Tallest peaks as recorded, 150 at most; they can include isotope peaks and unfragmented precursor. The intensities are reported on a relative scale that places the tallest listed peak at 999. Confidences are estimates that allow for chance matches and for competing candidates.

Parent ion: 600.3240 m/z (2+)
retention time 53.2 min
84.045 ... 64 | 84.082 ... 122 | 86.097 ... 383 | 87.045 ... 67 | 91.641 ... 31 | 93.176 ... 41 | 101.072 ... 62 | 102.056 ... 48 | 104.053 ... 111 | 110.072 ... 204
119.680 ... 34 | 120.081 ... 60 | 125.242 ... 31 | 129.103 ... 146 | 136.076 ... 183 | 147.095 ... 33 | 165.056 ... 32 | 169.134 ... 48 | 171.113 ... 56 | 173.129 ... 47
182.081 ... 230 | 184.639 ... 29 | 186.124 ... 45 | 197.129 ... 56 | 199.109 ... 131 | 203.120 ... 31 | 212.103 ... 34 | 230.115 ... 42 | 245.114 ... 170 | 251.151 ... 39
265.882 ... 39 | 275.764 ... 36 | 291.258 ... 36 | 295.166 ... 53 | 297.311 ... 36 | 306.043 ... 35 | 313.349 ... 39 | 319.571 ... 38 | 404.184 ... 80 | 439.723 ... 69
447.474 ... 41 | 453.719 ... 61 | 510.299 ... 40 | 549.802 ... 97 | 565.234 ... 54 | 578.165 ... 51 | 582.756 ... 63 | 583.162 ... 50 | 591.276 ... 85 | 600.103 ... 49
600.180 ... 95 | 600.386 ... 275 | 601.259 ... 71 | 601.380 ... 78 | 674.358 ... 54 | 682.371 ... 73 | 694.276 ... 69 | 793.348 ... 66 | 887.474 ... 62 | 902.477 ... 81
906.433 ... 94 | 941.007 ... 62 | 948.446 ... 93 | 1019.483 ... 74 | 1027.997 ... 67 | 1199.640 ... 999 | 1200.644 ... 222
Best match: TPVDLNKHLY
How sure: 99%
Other possibilities: none in contention
Molecular formula: C55H86N14O16
Theoretical neutral mass: 1198.6346 Da
Precursor error: -1.0 ppm
Protein match: Phosphatidylinositol 4-phosphate 3-kinase C2 domain-containing subunit alpha (PIK3C2A, O00443)
Organism: Homo sapiens
Residues the ladder does not order: D4-L5, N6-H8
Annotated peaks: 84.082 [imm(K-NH3)] | 86.097 [imm(L/I)] | 110.072 [imm(H)] | 136.076 [imm(Y)] | 171.113 [a2] | 182.081 [y1] | 199.109 [b2] | 295.166 [y2] | 549.802 [y9^2] | 674.358 [y5] | 887.474 [b8-H2O] | 902.477 [y7] | 1199.640 [p] | 1200.644 [p isotope]

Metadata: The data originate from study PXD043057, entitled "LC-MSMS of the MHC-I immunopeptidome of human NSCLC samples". Sample source (organism): Homo sapiens. Recorded for this sample: material: lung tumor tissue; clinical group: non-small cell lung carcinoma; extract: MHC class I immunoprecipitation (W6/32), eluted peptides. Data were acquired on peptides that had not been treated with a protease. The peptides were measured on orbitrap.